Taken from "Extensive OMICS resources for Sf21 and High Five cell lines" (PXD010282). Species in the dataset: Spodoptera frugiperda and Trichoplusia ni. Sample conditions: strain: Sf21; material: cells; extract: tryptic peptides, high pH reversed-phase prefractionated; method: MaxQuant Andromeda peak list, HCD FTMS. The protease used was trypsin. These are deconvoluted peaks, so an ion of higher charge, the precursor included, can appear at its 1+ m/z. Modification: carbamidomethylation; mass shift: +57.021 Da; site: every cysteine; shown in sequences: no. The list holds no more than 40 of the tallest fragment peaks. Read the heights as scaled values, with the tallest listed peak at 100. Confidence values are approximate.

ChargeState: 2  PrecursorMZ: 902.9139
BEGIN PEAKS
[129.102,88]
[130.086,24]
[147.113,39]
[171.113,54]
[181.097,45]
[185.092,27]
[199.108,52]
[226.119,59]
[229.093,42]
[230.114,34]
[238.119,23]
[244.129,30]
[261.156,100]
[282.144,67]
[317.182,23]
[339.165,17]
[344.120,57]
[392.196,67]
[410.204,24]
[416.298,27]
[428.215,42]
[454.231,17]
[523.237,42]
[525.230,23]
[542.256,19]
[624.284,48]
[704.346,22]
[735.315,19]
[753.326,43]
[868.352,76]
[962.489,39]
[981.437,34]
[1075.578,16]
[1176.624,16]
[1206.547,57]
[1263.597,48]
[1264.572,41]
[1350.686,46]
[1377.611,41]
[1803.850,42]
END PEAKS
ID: PTTQNGPQIDETMMNK
Match confidence: 99%
Modifications: none | Mass error: +0.1 ppm | Share of listed intensity explained: 73% | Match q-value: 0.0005 | Protein: SFRICE_015281 (SFRICE_015281, A0A2H1VZJ0) | Taxon: Spodoptera frugiperda | Neutral mass: 1803.813 Da
Fragment assignments:
* 129.102 = y(1)-H2O
* 130.086 = y(1)-NH3
* 147.113 = y(1)
* 171.113 = a(2)
* 181.097 = b(2)-H2O
* 199.108 = b(2)
* 226.119 = int PQ
* 230.114 = int TQ
* 244.129 = y(2)-NH3
* 261.156 = y(2)
* 282.144 = b(3)-H2O
* 392.196 = y(3)
* 410.204 = b(4)-H2O
* 428.215 = b(4)
* 454.231 = int PQID
* 523.237 = y(4)
* 525.230 = b(5)-NH3
* 542.256 = b(5)
* 624.284 = y(5)
* 735.315 = y(6)-H2O
* 753.326 = y(6)
* 868.352 = y(7)
* 981.437 = y(8)
* 1206.547 = y(10)
* 1264.572 = b(12)-H2O
* 1377.611 = y(12)